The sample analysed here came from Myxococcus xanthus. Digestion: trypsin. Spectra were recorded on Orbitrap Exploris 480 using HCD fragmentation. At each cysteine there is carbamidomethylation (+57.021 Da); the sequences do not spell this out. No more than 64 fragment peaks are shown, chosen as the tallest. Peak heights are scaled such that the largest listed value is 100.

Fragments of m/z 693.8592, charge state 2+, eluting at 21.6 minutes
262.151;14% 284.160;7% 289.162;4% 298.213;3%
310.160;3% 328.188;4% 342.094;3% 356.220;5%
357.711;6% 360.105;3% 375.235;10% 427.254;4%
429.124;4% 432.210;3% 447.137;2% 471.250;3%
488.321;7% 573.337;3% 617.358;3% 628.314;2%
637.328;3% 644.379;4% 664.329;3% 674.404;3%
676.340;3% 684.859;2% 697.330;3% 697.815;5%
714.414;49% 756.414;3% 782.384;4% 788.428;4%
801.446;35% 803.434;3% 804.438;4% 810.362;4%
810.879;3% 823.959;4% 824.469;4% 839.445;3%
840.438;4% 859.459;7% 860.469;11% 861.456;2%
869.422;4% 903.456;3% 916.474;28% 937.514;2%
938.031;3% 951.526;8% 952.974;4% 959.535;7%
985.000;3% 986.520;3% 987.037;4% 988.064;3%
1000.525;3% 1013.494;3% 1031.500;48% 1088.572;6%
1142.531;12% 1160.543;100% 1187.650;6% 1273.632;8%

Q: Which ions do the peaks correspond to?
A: {"262.151": "y2", "375.235": "y3", "488.321": "y4", "617.358": "y5", "714.414": "y6", "357.711": "y6 2+", "801.446": "y7", "916.474": "y8", "1031.500": "y9", "1160.543": "y10", "1273.632": "y11", "356.220": "b3", "1013.494": "y9-H2O", "1142.531": "y10-H2O", "628.314": "y11-H2O 2+", "684.859": "prec-H2O 2+", "342.094": "internal EDD-H2O", "360.105": "internal EDD", "447.137": "internal EDDS"}

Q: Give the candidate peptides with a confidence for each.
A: LLEDDSPELLSR (secure)
Further peaks fit a co-eluting peptide: VVVEVADTGVGIAR [z=2] - b3 298.213, b4 427.254, y8 788.428, y9 859.459